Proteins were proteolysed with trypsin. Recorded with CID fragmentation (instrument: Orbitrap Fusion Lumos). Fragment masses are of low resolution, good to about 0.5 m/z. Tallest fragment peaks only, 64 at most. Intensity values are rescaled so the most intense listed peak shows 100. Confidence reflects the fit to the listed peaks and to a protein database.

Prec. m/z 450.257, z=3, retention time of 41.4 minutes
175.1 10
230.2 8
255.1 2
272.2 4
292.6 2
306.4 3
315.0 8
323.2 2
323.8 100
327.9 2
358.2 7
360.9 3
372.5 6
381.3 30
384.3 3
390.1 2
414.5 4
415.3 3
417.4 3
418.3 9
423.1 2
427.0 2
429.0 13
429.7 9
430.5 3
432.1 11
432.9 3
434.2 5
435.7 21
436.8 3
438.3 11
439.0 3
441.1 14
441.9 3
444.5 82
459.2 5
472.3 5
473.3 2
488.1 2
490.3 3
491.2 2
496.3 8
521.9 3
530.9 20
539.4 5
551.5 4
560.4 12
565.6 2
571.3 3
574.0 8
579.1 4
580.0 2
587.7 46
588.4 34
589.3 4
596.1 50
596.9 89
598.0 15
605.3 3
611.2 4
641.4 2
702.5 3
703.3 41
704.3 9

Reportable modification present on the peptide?
The answer is yes: a TMT 6/10/11-plex tag on the N-terminus and a TMT 6/10/11-plex tag on K5.

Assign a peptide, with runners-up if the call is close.
(+229.16)-QTEDK(+229.16)NR (99%)

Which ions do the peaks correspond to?
175.1 = y1, 230.2 = b2 2+, 323.8 = y3 2+, 358.2 = b1, 381.3 = y4 2+, 441.1 = b2-H2O, 444.5 = precursor-H2O 3+, 459.2 = b2, 530.9 = b5 2+, 560.4 = a3, 587.7 = b6 2+, 703.3 = b4, 704.3 = b4 M+1

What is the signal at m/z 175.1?
That's y1 at m/z 175.1, in other words the last residue (R), charge 1+.

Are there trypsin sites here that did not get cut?
1, namely after K5.